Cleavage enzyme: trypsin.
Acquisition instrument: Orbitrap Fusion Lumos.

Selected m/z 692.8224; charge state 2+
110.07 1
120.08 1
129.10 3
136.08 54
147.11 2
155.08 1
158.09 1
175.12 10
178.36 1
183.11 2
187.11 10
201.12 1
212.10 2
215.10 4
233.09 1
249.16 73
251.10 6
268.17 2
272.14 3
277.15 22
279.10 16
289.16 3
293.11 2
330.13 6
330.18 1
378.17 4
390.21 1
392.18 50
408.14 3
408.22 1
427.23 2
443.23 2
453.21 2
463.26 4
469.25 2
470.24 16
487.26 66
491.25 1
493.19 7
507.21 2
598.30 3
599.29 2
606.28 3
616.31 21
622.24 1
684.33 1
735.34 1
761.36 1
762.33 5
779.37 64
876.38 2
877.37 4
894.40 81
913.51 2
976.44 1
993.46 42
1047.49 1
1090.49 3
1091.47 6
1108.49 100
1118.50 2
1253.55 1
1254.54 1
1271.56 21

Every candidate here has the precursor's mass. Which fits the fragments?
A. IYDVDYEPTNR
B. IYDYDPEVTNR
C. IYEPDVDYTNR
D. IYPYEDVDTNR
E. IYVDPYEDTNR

Choice A (IYDVDYEPTNR). b and y ion matches: 14 for A, 8 for B, 6 for C, 6 for D and 8 for E.

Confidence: confident, 99%
Fragment ions: 175.12 y1, 289.16 y2, 390.21 y3, 487.26 y4, 616.31 y5, 779.37 y6, 894.40 y7, 993.46 y8, 1108.49 y9, 1271.56 y10, 277.15 b2, 392.18 b3, 491.25 b4, 606.28 b5, 158.09 y1-NH3, 272.14 y2-NH3, 469.25 y4-H2O, 470.24 y4-NH3, 598.30 y5-H2O, 761.36 y6-H2O, 876.38 y7-H2O, 877.37 y7-NH3, 976.44 y8-NH3, 1090.49 y9-H2O, 1091.47 y9-NH3, 1253.55 y10-H2O, 1254.54 y10-NH3, 249.16 a2, 463.26 a4, 187.11 internal-DV-CO, 215.10 internal-DV, 251.10 internal-YD-CO, 279.10 internal-YD, 293.11 internal-YE, 330.13 internal-DVD, 378.17 internal-YDV, 408.14 internal-DYE, 493.19 internal-YDVD, 507.21 internal-VDYE, 136.08 Imm-Y